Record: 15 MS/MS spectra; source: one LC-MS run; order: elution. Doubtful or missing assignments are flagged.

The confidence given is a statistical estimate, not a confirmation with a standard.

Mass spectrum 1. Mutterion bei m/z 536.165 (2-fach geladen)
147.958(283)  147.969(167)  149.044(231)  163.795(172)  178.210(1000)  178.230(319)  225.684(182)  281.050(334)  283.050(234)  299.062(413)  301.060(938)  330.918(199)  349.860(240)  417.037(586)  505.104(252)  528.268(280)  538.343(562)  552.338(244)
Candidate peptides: unidentified

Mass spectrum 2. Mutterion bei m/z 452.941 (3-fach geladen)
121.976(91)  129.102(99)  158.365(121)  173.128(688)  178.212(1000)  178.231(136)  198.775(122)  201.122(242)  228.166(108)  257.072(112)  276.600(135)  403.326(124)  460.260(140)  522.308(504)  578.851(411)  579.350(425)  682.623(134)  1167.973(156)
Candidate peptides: unknown

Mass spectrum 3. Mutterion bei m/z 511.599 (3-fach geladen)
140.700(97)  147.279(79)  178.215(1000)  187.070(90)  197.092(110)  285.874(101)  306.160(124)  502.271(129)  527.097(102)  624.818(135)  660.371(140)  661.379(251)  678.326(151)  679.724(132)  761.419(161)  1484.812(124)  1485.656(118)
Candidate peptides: no peptide assigned

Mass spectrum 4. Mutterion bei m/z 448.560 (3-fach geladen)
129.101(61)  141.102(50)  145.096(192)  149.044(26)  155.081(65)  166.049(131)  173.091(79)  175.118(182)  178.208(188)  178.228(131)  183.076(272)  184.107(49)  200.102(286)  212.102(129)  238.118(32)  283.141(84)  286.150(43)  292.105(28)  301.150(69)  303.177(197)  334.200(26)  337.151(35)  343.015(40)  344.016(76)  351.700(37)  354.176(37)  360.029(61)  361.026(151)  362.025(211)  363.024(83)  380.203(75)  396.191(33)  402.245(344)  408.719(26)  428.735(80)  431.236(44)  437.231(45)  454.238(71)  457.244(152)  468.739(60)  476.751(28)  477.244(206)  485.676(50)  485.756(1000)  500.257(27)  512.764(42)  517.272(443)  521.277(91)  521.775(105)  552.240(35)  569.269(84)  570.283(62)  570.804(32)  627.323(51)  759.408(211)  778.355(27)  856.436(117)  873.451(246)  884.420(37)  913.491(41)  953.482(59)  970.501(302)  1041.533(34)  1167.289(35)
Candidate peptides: no reliable match

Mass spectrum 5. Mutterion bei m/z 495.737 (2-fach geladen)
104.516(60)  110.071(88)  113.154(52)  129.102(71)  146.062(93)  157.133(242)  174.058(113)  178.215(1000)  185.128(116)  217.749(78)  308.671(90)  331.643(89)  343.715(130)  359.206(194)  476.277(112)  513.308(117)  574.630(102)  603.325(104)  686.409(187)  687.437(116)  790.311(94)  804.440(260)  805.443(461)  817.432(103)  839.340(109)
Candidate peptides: no confident match

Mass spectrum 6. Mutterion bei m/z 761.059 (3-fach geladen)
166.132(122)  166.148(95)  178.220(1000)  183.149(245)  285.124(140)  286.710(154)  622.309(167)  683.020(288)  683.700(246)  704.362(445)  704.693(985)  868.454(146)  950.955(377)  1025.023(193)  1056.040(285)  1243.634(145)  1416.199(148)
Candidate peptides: unidentified

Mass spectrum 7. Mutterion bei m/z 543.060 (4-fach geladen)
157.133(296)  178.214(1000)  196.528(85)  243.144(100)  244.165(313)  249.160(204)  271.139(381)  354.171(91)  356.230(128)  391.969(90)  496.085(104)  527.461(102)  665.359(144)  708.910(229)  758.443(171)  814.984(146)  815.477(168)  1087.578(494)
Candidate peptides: {"YLYTLVITDKEKAEK(gg)LK": "very low, 20%", "YLYTLVITDKEK(gg)AEKLK": "very low, 20%", "YLYTLVITDK(gg)EKAEKLK": "very low, 10%", "YLYTLVITDKEKAEKLK(gg)": "very low, 10%", "another sequence or form": "low, 40%"}
Peaks accounted for under the best match: a2+ at 249.160; y11++ at 708.910; y12++ at 758.443; y13++ at 814.984

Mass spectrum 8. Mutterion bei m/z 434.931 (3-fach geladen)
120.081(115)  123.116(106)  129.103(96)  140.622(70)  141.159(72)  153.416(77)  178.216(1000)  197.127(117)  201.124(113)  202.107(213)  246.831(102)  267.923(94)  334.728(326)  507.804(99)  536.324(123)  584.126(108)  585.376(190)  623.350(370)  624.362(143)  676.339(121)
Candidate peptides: no reliable match

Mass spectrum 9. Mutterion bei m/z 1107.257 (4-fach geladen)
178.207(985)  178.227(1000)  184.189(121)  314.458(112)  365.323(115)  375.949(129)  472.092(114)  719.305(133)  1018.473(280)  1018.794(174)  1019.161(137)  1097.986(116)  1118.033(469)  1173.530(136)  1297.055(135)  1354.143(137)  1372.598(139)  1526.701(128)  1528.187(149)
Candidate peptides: no reliable match

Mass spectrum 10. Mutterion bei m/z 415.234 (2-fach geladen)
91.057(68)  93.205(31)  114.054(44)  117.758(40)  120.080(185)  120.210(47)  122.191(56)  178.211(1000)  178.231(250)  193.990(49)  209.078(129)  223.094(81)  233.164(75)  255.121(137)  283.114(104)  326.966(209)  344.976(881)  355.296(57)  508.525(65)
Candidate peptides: not identified

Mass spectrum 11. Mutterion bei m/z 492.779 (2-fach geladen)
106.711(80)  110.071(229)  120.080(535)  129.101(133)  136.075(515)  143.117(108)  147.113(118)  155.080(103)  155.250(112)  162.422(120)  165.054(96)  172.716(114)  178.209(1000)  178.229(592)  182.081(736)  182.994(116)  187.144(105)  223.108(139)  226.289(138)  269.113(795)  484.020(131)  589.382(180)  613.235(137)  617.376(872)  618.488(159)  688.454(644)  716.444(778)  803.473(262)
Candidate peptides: no confident match

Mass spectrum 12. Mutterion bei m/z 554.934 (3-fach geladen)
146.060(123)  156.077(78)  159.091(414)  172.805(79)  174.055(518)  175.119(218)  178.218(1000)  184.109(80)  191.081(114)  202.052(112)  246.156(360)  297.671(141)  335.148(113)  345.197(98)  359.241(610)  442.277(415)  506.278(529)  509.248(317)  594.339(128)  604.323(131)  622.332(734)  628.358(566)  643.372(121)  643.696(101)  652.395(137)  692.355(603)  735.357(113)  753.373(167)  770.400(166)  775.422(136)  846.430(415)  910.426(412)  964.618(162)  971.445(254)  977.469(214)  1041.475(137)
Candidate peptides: no peptide assigned

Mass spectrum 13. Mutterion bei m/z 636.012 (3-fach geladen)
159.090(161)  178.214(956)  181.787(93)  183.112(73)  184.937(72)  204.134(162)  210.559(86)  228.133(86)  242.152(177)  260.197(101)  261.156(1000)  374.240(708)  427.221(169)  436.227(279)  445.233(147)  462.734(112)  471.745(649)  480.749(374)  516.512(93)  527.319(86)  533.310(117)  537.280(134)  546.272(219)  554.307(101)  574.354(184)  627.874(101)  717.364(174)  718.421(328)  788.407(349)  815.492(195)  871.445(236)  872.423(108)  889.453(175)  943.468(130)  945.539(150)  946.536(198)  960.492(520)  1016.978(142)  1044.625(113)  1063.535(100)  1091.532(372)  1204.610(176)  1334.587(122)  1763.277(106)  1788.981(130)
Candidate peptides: no peptide assigned

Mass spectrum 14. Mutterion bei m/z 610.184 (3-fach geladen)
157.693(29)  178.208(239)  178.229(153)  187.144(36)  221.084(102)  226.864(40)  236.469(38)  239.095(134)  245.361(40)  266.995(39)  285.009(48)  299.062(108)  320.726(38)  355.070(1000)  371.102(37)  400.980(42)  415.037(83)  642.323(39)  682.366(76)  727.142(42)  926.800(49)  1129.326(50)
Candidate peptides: no confident match

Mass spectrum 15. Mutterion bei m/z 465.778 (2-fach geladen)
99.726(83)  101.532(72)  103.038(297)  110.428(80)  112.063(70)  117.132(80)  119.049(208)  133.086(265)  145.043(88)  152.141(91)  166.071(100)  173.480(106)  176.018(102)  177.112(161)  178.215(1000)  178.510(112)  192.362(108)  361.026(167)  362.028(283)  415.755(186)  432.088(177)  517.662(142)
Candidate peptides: no reliable match

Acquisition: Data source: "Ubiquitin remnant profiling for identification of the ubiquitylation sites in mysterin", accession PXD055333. Material from Homo sapiens was analysed. Enzymatic digestion was performed using trypsin. The instrument was Orbitrap Fusion Lumos, and the fragmentation method was HCD.